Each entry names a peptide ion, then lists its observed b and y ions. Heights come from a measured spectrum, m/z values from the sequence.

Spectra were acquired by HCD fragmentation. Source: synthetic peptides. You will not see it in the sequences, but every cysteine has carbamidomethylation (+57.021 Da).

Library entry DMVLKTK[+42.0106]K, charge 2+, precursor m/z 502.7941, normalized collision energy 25
147.113; 15.0 [y(1)]
247.075; 81.0 [b(2)]
317.218; 7.0 [y(2)]
330.226; 6.0 [y(5)^2]
346.143; 51.0 [b(3)]
379.760; 62.0 [y(6)^2]
418.266; 27.0 [y(3)]
445.281; 57.0 [y(7)^2]
459.227; 8.0 [b(4)]
546.361; 49.0 [y(4)]
659.445; 100.0 [y(5)]
688.370; 1.0 [b(6)]
758.513; 55.0 [y(6)]
858.475; 11.0 [b(7)]

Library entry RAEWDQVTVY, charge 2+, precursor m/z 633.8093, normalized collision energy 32
182.081; 35.0 [y(1)]
228.146; 3.0 [b(2)]
281.150; 22.0 [y(2)]
329.651; 10.0 [b(5)^2]
357.188; 17.0 [b(3)]
382.197; 2.0 [y(3)]
393.680; 14.0 [b(6)^2]
443.214; 3.0 [b(7)^2]
493.738; 25.0 [b(8)^2]
543.267; 18.0 [b(4)]
658.294; 66.0 [b(5)]
786.353; 100.0 [b(6)]
885.421; 35.0 [b(7)]
986.469; 47.0 [b(8)]
1085.537; 14.0 [b(9)]

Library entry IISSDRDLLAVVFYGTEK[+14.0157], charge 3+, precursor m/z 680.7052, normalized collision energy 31
161.128; 4.0 [y(1)]
227.175; 10.0 [b(2)]
290.171; 2.0 [y(2)]
379.690; 3.0 [y(6)^2]
391.219; 1.0 [y(3)]
448.240; 17.0 [y(4)]
450.743; 2.0 [b(8)^2]
507.285; 4.0 [b(9)^2]
542.803; 9.0 [b(10)^2]
592.338; 4.0 [b(11)^2]
611.304; 25.0 [y(5)]
758.372; 57.0 [y(6)]
762.925; 4.0 [y(13)^2]
787.394; 9.0 [b(7)]
857.440; 43.0 [y(7)]
863.954; 2.0 [y(15)^2]
900.479; 19.0 [b(8)]
907.470; 100.0 [y(16)^2]
956.509; 17.0 [y(8)]
964.012; 14.0 [y(17)^2]
1013.563; 10.0 [b(9)]
1027.546; 12.0 [y(9)]
1084.600; 40.0 [b(10)]
1183.668; 19.0 [b(11)]
1282.737; 4.0 [b(12)]

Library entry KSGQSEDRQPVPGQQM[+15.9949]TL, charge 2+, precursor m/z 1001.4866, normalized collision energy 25
732.316; 12.5 [b(7)]
790.376; 100.0 [y(7)]
935.939; 12.5 [b(17)^2]
1212.597; 50.0 [b(11)]

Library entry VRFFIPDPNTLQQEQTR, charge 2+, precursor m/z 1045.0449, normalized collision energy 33
175.119; 4.0 [y(1)]
256.177; 4.0 [b(2)]
404.225; 4.0 [y(3)]
550.314; 2.0 [b(4)]
607.810; 1.0 [y(10)^2]
663.398; 8.0 [b(5)]
875.477; 100.0 [b(7)]
1214.612; 83.0 [y(10)]
1426.692; 9.0 [y(12)]

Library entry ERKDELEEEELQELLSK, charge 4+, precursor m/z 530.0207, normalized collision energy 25
147.113; 4.0 [y(1)]
230.660; 1.0 [y(4)^2]
234.145; 15.0 [y(2)]
347.229; 14.0 [y(3)]
359.211; 6.0 [y(6)^2]
415.753; 5.0 [y(7)^2]
429.861; 1.0 [b(10)^3]
450.725; 3.0 [b(7)^2]
460.313; 15.0 [y(4)]
515.246; 9.0 [b(8)^2]
553.257; 2.0 [b(13)^3]
579.767; 26.0 [b(9)^2]
589.356; 44.0 [y(5)]
644.289; 100.0 [b(10)^2]
700.831; 26.0 [b(11)^2]
717.414; 31.0 [y(6)]
764.860; 6.0 [b(12)^2]
771.400; 1.0 [b(6)]
829.381; 8.0 [b(13)^2]
830.498; 4.0 [y(7)]
885.923; 2.0 [b(14)^2]
900.442; 2.0 [b(7)]

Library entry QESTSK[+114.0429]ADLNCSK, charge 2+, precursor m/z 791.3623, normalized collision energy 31
147.113; 9.0 [y(1)]
234.145; 20.0 [y(2)]
258.108; 22.0 [b(2)]
345.140; 9.0 [b(3)]
394.175; 30.0 [y(3)]
446.188; 3.0 [b(4)]
508.218; 36.0 [y(4)]
525.256; 7.0 [y(8)^2]
533.220; 3.0 [b(5)]
568.772; 21.0 [y(9)^2]
619.296; 12.0 [y(10)^2]
621.302; 40.0 [y(5)]
662.812; 18.0 [y(11)^2]
718.310; 5.0 [b(12)^2]
727.333; 6.0 [y(12)^2]
736.329; 55.0 [y(6)]
775.358; 4.0 [b(6)]
807.367; 100.0 [y(7)]
961.422; 3.0 [b(8)]
1049.504; 30.0 [y(8)]
1136.536; 35.0 [y(9)]
1237.584; 14.0 [y(10)]
1324.616; 30.0 [y(11)]

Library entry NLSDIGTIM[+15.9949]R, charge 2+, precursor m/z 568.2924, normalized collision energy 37
175.119; 30.0 [y(1)]
228.134; 100.0 [b(2)]
297.157; 10.0 [y(5)^2]
315.166; 10.0 [b(3)]
322.154; 6.7 [y(2)]
430.193; 13.3 [b(4)]
435.238; 10.0 [y(3)]
536.286; 13.3 [y(4)]
593.308; 93.3 [y(5)]
706.392; 40.0 [y(6)]
908.451; 86.7 [y(8)]